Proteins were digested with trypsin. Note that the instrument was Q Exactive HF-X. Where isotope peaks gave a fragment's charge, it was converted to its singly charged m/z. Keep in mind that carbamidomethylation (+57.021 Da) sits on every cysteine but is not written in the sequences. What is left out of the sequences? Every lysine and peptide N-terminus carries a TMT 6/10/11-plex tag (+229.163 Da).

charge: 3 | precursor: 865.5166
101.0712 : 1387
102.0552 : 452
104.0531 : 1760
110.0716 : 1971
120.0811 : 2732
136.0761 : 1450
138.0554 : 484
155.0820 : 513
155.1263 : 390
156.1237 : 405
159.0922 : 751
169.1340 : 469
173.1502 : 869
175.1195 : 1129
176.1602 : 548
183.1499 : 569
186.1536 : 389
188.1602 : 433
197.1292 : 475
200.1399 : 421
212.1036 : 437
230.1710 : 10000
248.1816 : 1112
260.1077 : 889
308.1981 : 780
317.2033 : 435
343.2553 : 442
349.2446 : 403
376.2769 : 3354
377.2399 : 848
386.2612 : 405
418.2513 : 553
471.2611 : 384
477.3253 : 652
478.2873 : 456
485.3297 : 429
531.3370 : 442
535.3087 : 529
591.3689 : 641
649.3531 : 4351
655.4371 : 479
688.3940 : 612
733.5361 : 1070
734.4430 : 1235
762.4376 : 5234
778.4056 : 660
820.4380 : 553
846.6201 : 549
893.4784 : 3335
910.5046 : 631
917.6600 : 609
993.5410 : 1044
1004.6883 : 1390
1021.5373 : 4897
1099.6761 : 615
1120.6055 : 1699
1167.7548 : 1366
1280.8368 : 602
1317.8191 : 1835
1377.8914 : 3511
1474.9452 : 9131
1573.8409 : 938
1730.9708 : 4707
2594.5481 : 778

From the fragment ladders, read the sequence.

The uncharged mass of the precursor at m/z 865.5166 (3+) is 2593.528 Da.

y ladder as read from the C-terminus, with water plus a proton (19.018) as the base:
y1 376.2769: +357.2591 = K(+229.16)
y2 733.5361: +357.2592 = K(+229.16)
y3 846.6201: +113.0840 = L/I
y4 917.6600: +71.0399 = A
y5 1004.6883: +87.0283 = S
y6 1167.7548: +163.0665 = Y
y7 1280.8368: +113.0820 = L/I
y8 1377.8914: +97.0546 = P
y9 1474.9452: +97.0538 = P
From: last y ion; to: whole peptide (MH+); difference: 1119.59 = a stretch of undetermined residues

b series read N-terminus first; origin at a proton (1.007):
b1 377.2399: +376.2326 = F with the terminal +229.16
b2 478.2873: +101.0474 = T
b3 535.3087: +57.0214 = G
b4 649.3531: +114.0444 = N
b5 762.4376: +113.0845 = L/I
b6 893.4784: +131.0408 = M
b7 1021.5373: +128.0589 = Q
b8 1120.6055: +99.0682 = V

The spectrum is assigned to FTGNIMQVPPLYSALKK, calculated mass 2593.527 Da. The mass differences alone cannot distinguish L from I.

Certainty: high, 99%
Identified fragments: 101.07 immonium Q | 104.05 immonium M | 120.08 immonium F | 136.08 immonium Y | 169.13 internal VP-CO | 197.13 internal VP | 230.17 tag ion | 260.11 internal MQ | 308.20 internal PPL | 349.24 a1 | 376.28 y1 | 377.24 b1 | 471.26 internal PPLY | 478.29 b2 | 535.31 b3 | 649.35 b4 | 733.54 y2 | 734.44 a5 | 762.44 b5 | 846.62 y3 | 893.48 b6 | 917.66 y4 | 993.54 a7 | 1004.69 y5 | 1021.54 b7 | 1120.61 b8 | 1167.75 y6 | 1280.84 y7 | 1377.89 y8 | 1474.95 y9 | 1573.84 b12-NH3 | 2594.55 precursor